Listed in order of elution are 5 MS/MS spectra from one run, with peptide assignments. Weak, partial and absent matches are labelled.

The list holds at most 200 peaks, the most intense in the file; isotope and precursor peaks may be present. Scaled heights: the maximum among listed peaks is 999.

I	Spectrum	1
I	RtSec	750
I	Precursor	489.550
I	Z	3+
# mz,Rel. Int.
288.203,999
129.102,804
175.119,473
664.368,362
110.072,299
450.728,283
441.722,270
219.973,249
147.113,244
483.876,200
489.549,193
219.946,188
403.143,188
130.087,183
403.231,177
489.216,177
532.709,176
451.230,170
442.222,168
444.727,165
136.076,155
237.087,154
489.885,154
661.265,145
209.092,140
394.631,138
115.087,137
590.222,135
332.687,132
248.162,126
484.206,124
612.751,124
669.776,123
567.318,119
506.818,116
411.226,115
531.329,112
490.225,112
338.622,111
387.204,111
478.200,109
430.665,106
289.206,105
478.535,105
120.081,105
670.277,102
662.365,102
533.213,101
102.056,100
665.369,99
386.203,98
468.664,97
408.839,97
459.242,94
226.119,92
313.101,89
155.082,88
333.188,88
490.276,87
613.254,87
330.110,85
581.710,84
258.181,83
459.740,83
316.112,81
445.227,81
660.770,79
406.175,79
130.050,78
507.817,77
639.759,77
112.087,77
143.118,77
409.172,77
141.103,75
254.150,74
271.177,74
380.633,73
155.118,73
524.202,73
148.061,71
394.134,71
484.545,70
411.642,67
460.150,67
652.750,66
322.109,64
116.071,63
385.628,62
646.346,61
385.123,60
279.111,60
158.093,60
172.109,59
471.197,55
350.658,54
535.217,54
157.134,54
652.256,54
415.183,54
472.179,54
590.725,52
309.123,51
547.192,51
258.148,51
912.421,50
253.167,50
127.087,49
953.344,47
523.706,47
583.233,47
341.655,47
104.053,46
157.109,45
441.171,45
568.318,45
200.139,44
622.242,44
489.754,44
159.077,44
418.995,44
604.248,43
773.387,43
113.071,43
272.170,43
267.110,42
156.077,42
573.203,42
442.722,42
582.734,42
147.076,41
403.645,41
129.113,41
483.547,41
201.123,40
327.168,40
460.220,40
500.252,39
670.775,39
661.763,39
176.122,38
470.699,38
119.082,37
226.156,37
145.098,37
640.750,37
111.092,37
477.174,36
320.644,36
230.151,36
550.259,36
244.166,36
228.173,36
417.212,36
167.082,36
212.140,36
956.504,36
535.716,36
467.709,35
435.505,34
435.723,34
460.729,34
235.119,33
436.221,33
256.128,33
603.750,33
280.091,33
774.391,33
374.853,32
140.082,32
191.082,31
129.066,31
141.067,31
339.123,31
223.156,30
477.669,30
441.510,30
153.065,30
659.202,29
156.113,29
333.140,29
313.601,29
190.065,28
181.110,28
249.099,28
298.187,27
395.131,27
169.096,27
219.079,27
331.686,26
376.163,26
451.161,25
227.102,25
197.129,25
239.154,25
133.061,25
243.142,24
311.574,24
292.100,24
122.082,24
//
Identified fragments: imm(E) at 102.06; imm(M) at 104.05; imm(H) at 110.07; imm(R-NH3) at 112.09; b2-H2O++ at 113.07; imm(R) at 129.11; y1-H2O at 157.11; y1-NH3 at 158.09; y1 at 175.12; y1 13C at 176.12; b2-NH3 at 226.12; b2 at 243.14; y2-NH3 at 271.18; y2 at 288.20; y2 13C at 289.21; b5-NH3++ at 330.11; y5++ at 331.69; b5++ at 338.62; b5++ 13C at 339.12; y3-NH3 at 386.20; y6-H2O++ at 387.20; b6-H2O++ at 394.13; b6-NH3++ at 394.63; b6-NH3++ 13C at 395.13; b6++ at 403.14; y3 at 403.23; b6++ 13C at 403.65; y9+++ at 408.84; y9+++ 13C at 409.17; b7-NH3++ at 460.15; y7++ at 460.73; b7++ at 468.66; precursor-H2O+++ at 483.55; precursor-NH3+++ at 483.88; precursor-NH3+++ 13C at 484.21; precursor-NH3+++ 13C2 at 484.55; precursor+++ at 489.55; precursor+++ 13C at 489.89; b8-H2O++ at 523.71; b8-NH3++ at 524.20; y4 at 531.33; b8++ at 532.71; b8++ 13C at 533.21; y8-H2O++ at 535.22; y8-H2O++ 13C at 535.72; b4 at 547.19; b9-NH3++ at 581.71; b9++ at 590.22; b9++ 13C at 590.73; y9-H2O++ at 603.75; y9-H2O++ 13C at 604.25; y9++ at 612.75; y9++ 13C at 613.25; b5-NH3 at 659.20; y10-H2O++ at 660.77; y10-NH3++ at 661.27; y10-NH3++ 13C at 661.76; y5 at 662.37; y10++ at 669.78; y10++ 13C at 670.28; y10++ 13C2 at 670.78
Sequence: KNHEEEMKDLR and a calcium ion in place of two protons (+37.947 Da), position not fixed by the fragments, probability 90%
Taxon: Homo sapiens

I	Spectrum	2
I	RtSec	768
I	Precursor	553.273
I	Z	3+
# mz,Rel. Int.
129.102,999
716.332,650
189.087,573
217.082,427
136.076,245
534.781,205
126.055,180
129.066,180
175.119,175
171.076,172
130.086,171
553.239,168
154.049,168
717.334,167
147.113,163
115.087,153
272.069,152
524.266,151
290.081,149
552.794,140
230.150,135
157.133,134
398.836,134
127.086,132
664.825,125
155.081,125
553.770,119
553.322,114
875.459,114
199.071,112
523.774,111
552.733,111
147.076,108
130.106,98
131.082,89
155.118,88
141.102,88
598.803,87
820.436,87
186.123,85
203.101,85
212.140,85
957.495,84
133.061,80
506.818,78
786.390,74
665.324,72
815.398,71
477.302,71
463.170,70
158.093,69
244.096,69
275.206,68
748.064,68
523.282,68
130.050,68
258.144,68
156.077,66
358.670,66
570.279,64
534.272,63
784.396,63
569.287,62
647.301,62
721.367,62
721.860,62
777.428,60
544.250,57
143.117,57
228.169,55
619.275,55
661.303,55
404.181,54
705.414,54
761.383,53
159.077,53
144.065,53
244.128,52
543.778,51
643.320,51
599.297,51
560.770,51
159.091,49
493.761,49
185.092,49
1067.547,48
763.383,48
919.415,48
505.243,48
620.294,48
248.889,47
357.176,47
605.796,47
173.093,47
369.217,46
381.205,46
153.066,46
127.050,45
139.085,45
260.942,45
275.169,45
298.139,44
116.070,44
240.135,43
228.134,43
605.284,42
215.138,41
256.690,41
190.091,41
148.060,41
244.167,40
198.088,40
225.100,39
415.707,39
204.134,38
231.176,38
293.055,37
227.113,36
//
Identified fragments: y1-H2O at 129.10; y1-NH3 at 130.09; y1-H2O 13C at 130.11; y1 at 147.11; a2 at 189.09; a2 13C at 190.09; b2-H2O at 199.07; b2 at 217.08; y4-H2O++ at 230.15; y2 at 275.21; int LN(deam)Q at 357.18; y4 at 477.30; y9-H2O++ at 534.27; y10-NH3++ at 598.80; y11++ at 664.83; y11++ 13C at 665.32; y6 at 705.41; y12++ at 721.37; y7 at 820.44; y8 at 957.50; y9-H2O at 1067.55
Sequence: SELN(deam)QQHDVETTKK, probability 50%; else SELNQQ(deam)HDVETTKK, probability 30%; else SELNQ(deam)QHDVETTKK, probability 20%
The site of the modification is ambiguous.
Taxon: Plasmodium falciparum

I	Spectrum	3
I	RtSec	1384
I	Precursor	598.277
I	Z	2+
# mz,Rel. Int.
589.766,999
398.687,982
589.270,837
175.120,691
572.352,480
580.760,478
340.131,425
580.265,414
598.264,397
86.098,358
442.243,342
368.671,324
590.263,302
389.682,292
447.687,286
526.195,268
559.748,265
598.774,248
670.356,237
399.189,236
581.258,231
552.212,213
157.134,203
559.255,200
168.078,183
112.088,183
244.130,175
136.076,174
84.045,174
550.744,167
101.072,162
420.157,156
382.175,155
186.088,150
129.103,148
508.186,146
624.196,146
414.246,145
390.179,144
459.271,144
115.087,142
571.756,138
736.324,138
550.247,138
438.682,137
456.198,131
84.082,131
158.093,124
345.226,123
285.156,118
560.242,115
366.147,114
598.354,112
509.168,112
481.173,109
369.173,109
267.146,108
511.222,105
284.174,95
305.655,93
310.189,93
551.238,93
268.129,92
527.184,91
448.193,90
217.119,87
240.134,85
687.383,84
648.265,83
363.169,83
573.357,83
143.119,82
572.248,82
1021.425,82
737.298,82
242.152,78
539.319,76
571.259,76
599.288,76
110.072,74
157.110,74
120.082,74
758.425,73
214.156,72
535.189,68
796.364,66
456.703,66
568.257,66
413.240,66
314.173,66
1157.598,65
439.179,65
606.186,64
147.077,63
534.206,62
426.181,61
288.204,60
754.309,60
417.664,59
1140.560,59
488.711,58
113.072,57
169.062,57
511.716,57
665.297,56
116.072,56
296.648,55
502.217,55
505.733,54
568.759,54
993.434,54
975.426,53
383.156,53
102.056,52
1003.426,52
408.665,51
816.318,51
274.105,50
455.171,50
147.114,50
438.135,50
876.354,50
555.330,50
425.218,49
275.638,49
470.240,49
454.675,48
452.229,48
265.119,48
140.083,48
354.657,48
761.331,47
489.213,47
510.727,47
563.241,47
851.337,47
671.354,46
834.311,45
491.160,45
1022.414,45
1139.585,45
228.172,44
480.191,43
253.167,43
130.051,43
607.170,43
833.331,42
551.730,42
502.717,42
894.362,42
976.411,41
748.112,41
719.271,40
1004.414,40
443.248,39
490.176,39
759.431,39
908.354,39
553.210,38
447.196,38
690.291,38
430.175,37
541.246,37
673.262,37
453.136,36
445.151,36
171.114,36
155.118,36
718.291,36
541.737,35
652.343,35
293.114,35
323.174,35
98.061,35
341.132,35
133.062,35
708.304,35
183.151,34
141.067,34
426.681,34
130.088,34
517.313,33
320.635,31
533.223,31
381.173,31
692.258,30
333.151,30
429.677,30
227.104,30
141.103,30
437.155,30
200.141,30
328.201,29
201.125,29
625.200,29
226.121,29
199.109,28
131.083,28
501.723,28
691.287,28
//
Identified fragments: imm(Q-NH3) at 84.05; imm(L/I) at 86.10; a1 at 101.07; imm(R-NH3) at 112.09; y1-H2O at 157.11; a2 at 158.09; b2-H2O at 168.08; b2-NH3 at 169.06; y1 at 175.12; b2 at 186.09; b3-H2O at 267.15; b3-NH3 at 268.13; b3 at 285.16; y2 at 288.20; y3-NH3 at 328.20; y3 at 345.23; b4 at 438.14; y4-NH3 at 442.24; y4-NH3 13C at 443.25; y8-H2O++ at 447.20; y8-NH3++ at 447.69; y8-NH3++ 13C at 448.19; y8++ at 456.20; y8++ 13C at 456.70; y4 at 459.27; b5-H2O at 491.16; y9++ at 505.73; b5 at 509.17; y5-NH3 at 555.33; y5 at 572.35; y5 13C at 573.36; precursor-H2O++ at 589.27; precursor-NH3++ at 589.77; precursor-NH3++ 13C at 590.26; b6-H2O at 606.19; b6-NH3 at 607.17; b6 at 624.20; b6 13C at 625.20; y6-NH3 at 670.36; y6-NH3 13C at 671.35; y6 at 687.38; b7-H2O at 719.27; b7 at 737.30; y7 at 758.43; y7 13C at 759.43; b8-H2O at 833.33; b8-NH3 at 834.31; b8 at 851.34; y8-NH3 at 894.36; b9 at 908.35; y9-NH3 at 993.43; b10-H2O at 1003.43; b10-NH3 at 1004.41; b10 at 1021.43
Sequence: QGVDADINGLR plus a potassium ion in place of a proton (+37.956 Da), site not determined, probability 90%
Taxon: Homo sapiens

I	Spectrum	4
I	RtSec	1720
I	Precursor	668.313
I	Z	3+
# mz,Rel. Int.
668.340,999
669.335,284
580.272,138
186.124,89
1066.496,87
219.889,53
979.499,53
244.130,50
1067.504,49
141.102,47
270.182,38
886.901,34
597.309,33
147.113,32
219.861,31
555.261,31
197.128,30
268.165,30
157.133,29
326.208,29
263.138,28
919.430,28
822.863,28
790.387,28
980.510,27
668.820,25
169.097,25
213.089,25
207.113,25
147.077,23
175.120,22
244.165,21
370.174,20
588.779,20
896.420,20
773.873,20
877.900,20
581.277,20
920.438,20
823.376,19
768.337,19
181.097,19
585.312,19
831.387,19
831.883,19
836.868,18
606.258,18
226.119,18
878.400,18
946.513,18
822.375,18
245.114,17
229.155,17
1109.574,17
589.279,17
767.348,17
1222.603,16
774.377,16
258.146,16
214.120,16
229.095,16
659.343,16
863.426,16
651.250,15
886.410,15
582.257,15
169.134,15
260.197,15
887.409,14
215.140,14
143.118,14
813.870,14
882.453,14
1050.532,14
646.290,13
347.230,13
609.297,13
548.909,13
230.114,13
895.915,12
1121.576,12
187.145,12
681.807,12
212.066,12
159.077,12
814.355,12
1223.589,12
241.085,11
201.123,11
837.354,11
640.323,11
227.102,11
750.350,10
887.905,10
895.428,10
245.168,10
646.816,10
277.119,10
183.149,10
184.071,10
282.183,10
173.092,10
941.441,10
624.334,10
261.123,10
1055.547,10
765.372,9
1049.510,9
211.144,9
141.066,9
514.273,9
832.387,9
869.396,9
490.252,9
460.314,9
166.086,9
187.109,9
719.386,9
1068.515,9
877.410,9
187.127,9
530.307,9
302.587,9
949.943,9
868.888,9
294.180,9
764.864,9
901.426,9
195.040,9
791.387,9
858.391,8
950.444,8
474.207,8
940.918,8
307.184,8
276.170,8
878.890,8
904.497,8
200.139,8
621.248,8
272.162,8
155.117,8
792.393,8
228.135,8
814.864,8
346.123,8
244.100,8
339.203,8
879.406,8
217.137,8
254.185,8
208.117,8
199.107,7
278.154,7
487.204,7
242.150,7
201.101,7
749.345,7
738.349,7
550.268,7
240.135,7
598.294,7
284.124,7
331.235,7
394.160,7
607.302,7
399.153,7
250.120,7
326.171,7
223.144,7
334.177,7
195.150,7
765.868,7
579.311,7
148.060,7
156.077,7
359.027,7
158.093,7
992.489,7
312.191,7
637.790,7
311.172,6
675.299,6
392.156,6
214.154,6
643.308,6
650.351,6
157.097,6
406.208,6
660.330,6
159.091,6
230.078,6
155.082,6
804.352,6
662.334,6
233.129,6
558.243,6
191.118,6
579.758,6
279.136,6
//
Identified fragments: y1 at 147.11; a2 at 186.12; a2 13C at 187.13; b2 at 214.12; y2 at 260.20; y3 at 331.24; y10-NH3++ at 580.27; y10++ at 588.78; y10++ 13C at 589.28; y11-NH3++ at 637.79; y11++ at 646.29; b12++ at 675.30; y12++ at 681.81; y13++ at 738.35; y14-H2O++ at 764.86; y14-NH3++ at 765.37; y14-NH3++ 13C at 765.87; b14++ at 768.34; y14++ at 773.87; y14++ 13C at 774.38; y15-H2O++ at 822.38; y15-NH3++ at 822.86; y15++ at 831.39; y15++ 13C at 831.88; y15++ 13C2 at 832.39; b15++ at 836.87; y16-H2O++ at 886.41; y16-NH3++ at 886.90; y16-NH3++ 13C at 887.41; y16-NH3++ 13C2 at 887.91; y16++ at 895.43
Sequence: NVQDAIADAEQRGEHALK, carrying a calcium ion in place of two protons (+37.947 Da) at an undetermined site, probability 90%
Taxon: Homo sapiens

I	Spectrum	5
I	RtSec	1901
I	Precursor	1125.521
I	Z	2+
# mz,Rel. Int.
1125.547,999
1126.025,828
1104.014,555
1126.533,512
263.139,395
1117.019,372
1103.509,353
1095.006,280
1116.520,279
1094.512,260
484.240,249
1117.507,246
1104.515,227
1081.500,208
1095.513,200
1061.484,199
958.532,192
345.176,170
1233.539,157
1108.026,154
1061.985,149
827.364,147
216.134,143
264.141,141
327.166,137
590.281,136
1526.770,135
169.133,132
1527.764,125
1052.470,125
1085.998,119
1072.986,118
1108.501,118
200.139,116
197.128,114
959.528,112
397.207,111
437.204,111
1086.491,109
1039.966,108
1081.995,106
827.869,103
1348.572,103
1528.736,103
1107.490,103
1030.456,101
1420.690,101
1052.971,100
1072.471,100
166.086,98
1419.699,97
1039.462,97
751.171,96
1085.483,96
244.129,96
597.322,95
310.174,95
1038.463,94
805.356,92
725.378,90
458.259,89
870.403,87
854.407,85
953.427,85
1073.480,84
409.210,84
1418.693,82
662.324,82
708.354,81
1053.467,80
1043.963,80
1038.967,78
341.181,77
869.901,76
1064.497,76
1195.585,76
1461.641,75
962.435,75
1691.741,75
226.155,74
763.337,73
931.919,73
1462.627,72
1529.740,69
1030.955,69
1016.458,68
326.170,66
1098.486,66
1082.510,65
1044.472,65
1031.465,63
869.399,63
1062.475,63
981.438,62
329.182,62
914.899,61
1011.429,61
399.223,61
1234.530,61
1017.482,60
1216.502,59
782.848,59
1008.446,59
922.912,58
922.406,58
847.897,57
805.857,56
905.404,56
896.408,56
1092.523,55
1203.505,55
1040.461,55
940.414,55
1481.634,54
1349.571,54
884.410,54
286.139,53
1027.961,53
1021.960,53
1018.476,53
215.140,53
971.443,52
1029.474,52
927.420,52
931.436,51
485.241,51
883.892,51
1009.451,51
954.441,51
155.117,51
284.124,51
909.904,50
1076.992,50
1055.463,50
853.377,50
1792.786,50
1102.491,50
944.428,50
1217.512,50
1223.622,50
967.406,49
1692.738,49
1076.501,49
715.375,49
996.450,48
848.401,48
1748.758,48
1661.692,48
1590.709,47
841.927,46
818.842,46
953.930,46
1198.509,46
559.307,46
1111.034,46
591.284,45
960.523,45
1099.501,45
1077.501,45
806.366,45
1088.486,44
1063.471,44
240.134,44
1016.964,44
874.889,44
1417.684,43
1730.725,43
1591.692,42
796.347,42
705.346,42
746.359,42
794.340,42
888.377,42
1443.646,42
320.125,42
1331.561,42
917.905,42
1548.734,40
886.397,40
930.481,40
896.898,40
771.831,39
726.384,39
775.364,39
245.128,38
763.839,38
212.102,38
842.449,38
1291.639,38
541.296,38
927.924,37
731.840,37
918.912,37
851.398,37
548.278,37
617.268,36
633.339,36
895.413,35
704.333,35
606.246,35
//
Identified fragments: b2 at 216.13; y2 at 310.17; b3-H2O at 327.17; int QIS at 329.18; b3 at 345.18; y3 at 397.21; b4 at 458.26; y4 at 484.24; y4 13C at 485.24; b5-H2O at 541.30; b5 at 559.31; y5 at 597.32; y6-NH3 at 708.35; y6 at 725.38; y6 13C at 726.38; b13++ at 763.34; b13++ 13C at 763.84; b14-NH3++ at 818.84; b14++ at 827.36; b14++ 13C at 827.87; y15-NH3++ at 888.38; y15++ at 896.90; b16++ at 927.42; b16++ 13C at 927.92; y16-H2O++ at 944.43; y16++ at 953.43; y16++ 13C at 953.93; b17-NH3++ at 962.44; b18-NH3++ at 1043.96; b18-NH3++ 13C at 1044.47; b18++ at 1052.47; b18++ 13C at 1052.97; b18++ 13C2 at 1053.47; b9 at 1055.46; precursor-H2O++ at 1116.52; precursor-H2O++ 13C at 1117.02; y10 at 1195.59; y11 at 1348.57; y11 13C at 1349.57; y12-H2O at 1443.65; y12 at 1461.64; y13 at 1590.71; y14 at 1691.74; y14 13C at 1692.74; y15 at 1792.79
Sequence: SKELTTEIDNNIEQISSYK with a calcium ion in place of two protons (+37.947 Da); the site is not settled, probability 90%
Taxon: Homo sapiens

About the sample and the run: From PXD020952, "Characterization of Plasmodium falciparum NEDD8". Taxon: Plasmodium falciparum D10. Experimental condition: strain: D10; material: asexual erythrocytic stage parasites (saponin-isolated); genotype: expressing HA-tagged PfNEDD8; treatment: anti-HA immunoprecipitation; medium: RPMI1640-albumax in human erythrocytes; time: asynchronous culture; extract: anti-HA immunoprecipitate, in-gel trypsin digest. Enzymatic digestion was performed using trypsin. Peptides were fragmented with HCD and the spectra were recorded on Q Exactive HF.